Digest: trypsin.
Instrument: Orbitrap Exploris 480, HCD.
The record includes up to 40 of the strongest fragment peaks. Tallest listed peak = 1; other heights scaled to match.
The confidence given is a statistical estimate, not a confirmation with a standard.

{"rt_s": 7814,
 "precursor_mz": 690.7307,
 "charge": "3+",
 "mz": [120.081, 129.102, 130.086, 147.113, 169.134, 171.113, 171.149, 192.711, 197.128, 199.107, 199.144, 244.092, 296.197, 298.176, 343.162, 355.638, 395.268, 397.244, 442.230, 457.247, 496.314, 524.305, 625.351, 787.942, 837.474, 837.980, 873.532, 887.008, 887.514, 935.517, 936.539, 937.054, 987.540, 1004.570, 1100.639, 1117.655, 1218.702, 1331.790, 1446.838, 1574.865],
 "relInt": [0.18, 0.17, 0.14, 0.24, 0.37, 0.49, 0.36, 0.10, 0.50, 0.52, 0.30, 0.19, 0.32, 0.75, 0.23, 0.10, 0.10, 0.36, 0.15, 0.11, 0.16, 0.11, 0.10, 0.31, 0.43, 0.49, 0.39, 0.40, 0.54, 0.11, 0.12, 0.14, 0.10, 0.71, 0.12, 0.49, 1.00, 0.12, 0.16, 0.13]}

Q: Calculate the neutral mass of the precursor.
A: Neutral mass = 3 × (m/z − 1.00728) = 2069.170 Da.

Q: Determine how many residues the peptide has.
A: Number of residues: 18.

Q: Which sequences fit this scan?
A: TPVVVENITLMCLRILQK
Assignment confidence: 99%
Also possible: none in contention

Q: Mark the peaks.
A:
mz,ion
129.102,y1-H2O+
130.086,y1-NH3+
147.113,y1+
169.134,internal PV-CO
171.113,a2+
171.149,internal VV-CO
197.128,internal PV
199.107,b2+
199.144,internal VV
244.092,internal EN
296.197,internal PVV
298.176,b3+
343.162,internal VEN
397.244,b4+
442.230,internal VVEN
496.314,b5+
524.305,internal PVVVE
625.351,b6+
787.942,y13++
837.474,y14++
837.980,y14++ isotope
873.532,y7+
887.008,y15++
887.514,y15++ isotope
935.517,b9-H2O+
936.539,y16++
987.540,y8-NH3+
1004.570,y8+
1100.639,y9-NH3+
1117.655,y9+
1218.702,y10+
1331.790,y11+
1574.865,y13+

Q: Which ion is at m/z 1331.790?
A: The peak at m/z 1331.790 is assigned to y11+, which represents the last 11 residues (ITLMCLRILQK), charge 1+.